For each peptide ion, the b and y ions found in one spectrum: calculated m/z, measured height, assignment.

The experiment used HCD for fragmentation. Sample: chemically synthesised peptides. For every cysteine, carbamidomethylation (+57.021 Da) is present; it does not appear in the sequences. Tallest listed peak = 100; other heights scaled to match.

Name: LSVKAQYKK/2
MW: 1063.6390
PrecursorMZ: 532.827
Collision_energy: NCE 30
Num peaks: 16
147.1128 90 y1
201.1234 28 b2
275.2078 28 y2
383.2345 25 y6++
432.7687 41 y7++
459.7740 15 b8++
476.2847 100 y8++
499.3239 15 b5
566.3297 18 y4
627.3824 13 b6
637.3668 62 y5
765.4617 57 y6
790.4457 28 b7
864.5302 24 y7
918.5407 20 b8
951.5622 14 y8

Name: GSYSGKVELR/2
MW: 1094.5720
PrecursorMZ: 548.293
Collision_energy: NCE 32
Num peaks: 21
145.0608 7 b2
175.1190 15 y1
288.2030 41 y2
308.1241 7 b3
322.7081 3 y5++
351.2189 10 y6++
394.7349 42 y7++
395.1561 7 b4
417.2456 18 y3
452.1776 1 b5
476.2665 43 y8++
516.3140 40 y4
519.7825 23 y9++
580.2725 3 b6
644.4090 17 y5
679.3409 5 b7
701.4304 75 y6
788.4625 100 y7
808.3835 9 b8
921.4677 2 b9
951.5258 18 y8

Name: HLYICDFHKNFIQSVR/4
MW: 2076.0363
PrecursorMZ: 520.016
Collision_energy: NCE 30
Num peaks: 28
175.1190 9 y1
251.1503 32 b2
274.1874 3 y2
361.2194 37 y3
376.8806 3 y9+++
414.2136 14 b3
425.9034 9 y10+++
489.2780 100 y4
492.5678 5 b11+++
496.2878 5 y8++
527.2977 10 b4
530.2625 3 b12+++
564.8173 10 y9++
602.3621 7 y5
607.7924 4 b9++
609.6384 5 y14+++
638.3515 4 y10++
664.8138 10 b10++
695.8649 3 y11++
738.3481 16 b11++
749.4304 2 y6
775.8802 9 y12++
794.8901 3 b12++
802.3552 16 b6
832.4223 5 y13++
863.4734 5 y7
949.4236 5 b7
991.5684 2 y8